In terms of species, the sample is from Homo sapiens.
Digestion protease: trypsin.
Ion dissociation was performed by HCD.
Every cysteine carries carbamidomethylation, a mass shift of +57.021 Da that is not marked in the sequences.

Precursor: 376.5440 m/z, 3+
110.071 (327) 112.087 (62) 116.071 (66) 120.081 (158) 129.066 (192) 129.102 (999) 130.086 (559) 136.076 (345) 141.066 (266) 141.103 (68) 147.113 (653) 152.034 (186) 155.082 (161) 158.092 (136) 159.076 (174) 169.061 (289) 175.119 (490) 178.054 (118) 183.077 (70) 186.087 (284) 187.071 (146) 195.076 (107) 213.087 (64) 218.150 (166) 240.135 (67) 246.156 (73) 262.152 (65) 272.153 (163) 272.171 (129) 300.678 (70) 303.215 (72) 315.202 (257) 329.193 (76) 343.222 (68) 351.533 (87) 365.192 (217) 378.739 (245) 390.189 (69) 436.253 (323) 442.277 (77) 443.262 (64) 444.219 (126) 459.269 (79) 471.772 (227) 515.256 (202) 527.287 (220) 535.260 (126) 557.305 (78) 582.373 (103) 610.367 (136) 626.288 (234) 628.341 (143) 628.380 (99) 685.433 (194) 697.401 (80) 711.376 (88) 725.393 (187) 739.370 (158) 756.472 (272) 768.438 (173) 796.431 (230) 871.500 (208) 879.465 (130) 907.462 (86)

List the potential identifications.
GQAN(deam)ATRIPAK 0.99

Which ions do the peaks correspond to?
112.087: immonium R-17 | 129.102: y1-18 | 130.086: y1-17 | 147.113: y1 | 158.092: a2 | 169.061: b2-17 | 186.087: b2 | 218.150: y2 | 315.202: y3 | 329.193: int ATR | 343.222: y6^2 | 378.739: y7^2 | 436.253: y8^2 | 442.277: int ATRI | 444.219: int N(deam)ATR | 471.772: y9^2 | 527.287: y10-17^2 | 685.433: y6 | 756.472: y7 | 871.500: y8

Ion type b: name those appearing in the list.
b2.